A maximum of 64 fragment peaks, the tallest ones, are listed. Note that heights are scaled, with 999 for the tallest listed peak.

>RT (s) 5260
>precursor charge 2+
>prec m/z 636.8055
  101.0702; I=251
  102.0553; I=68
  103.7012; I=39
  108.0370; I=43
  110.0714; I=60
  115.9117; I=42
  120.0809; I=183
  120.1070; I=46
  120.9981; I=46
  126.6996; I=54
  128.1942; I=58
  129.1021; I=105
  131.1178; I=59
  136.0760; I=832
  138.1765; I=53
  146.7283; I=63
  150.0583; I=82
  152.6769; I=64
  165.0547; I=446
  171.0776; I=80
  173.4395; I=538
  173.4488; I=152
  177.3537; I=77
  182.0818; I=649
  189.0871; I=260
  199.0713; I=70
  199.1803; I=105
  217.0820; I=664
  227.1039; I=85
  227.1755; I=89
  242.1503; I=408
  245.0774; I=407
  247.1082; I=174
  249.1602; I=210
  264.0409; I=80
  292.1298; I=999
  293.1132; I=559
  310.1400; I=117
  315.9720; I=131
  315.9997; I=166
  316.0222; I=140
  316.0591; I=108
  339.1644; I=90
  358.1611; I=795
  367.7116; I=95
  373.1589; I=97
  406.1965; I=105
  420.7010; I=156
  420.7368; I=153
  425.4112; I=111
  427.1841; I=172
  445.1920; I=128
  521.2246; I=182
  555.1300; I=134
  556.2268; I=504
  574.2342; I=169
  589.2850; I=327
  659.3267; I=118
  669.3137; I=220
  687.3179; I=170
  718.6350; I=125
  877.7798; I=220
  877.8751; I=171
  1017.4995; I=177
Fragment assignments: y1 +Y (182.0818); y2 +Q (310.1400); b2 +SE (217.0820); b4 +ID (445.1920); b5 +E (574.2342); b6 +L (687.3179); y2-H2O (292.1298); y2-NH3 (293.1132); y3-NH3 (406.1965); b2-H2O (199.0713); b4-H2O (427.1841); b5-H2O (556.2268); b6-H2O (669.3137); a2 (189.0871); a6 (659.3267); int. EID (358.1611); int. DELY (521.2246); immonium Q (101.0702); immonium E (102.0553); immonium Y (136.0760)
Suggested sequence: SEIDELYIQY
Certainty: 99%
Modified residues: none; Mass error: +3.4 ppm; Intensity explained: 53%; From protein: Atlastin-1 (ATL1, Q8WXF7)

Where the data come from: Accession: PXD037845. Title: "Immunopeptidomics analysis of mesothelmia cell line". Biological source: Homo sapiens. Digestion protocol: none (no protease). Data were collected on Orbitrap Fusion.